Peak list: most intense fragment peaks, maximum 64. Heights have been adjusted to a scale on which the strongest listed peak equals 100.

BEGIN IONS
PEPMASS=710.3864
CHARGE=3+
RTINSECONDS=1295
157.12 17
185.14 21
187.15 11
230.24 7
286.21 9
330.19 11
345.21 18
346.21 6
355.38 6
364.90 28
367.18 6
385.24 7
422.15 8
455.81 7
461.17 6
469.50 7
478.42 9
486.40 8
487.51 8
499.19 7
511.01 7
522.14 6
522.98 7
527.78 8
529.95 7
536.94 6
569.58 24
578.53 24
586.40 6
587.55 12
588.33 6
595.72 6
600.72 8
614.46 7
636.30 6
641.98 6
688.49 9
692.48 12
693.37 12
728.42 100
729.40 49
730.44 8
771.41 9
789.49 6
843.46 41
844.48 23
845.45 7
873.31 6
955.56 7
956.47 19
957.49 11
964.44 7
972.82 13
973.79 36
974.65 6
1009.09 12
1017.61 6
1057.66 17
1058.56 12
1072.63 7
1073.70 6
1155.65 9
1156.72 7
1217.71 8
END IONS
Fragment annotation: 345.21 y(3)+ +PTK, 728.42 y(7)+, 364.90 y(7)++, 843.46 y(8)+ +D, 422.15 y(8)++, 956.47 y(9)+ +I, 1057.66 y(10)+ +T, 185.14 b(2)+ +IA, 286.21 b(3)+ +T, 385.24 b(4)+ +V, 486.40 b(5)+ +T, 614.46 b(6)+ +K, 487.51 b(10)++, 1072.63 b(11)+ +V, 536.94 b(11)++, 587.55 b(12)++ +T, 230.24 y(2)-H2O+, 641.98 y(13)-H2O++, 367.18 b(4)-H2O+, 955.56 b(10)-H2O+, 478.42 b(10)-H2O++, 527.78 b(11)-H2O++, 1155.65 b(12)-H2O+, 578.53 b(12)-H2O++, 692.48 b(14)-H2O++, 157.12 a(2)+, 586.40 a(6)+, 729.40 y(7)+ iso1, 844.48 y(8)+ iso1, 957.49 y(9)+ iso1, 1058.56 y(10)+ iso1, 1073.70 b(11)+ iso1
Interpretation: IATVTKTNGSVTIDPGTQPTK
How sure: 0.99
Mods: none
Theoretical neutral mass: 2128.1376 Da
Mass error: -0.1 ppm
Matched intensity: 65%
Backbone bonds with an ion: 11 of 20
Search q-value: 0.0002
From protein: Cellulosome anchoring protein cohesin region (Ccel_0728, B8I7V0)
Measured neutral mass: 2128.137 Da
Stretches of unproven order: I1-A2, T7-S10, P15-Q18, P19-K21

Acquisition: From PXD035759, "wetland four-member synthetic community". Recorded for this sample: organism: Ruminiclostridium cellulolyticum + Desulfovibrio vulgaris + Methanospirillum hungatei + Methanosaeta concilii; strain: H10 + Hildenborough + JF-1 + GP6; material: cells (quad-culture cell pellet); medium: modified VM medium with 10 g/L cellulose. The protease used was trypsin. The mass spectrometer used was LTQ Orbitrap Elite, with HCD as the fragmentation method. Fragment masses are of low resolution, good to about 0.5 m/z.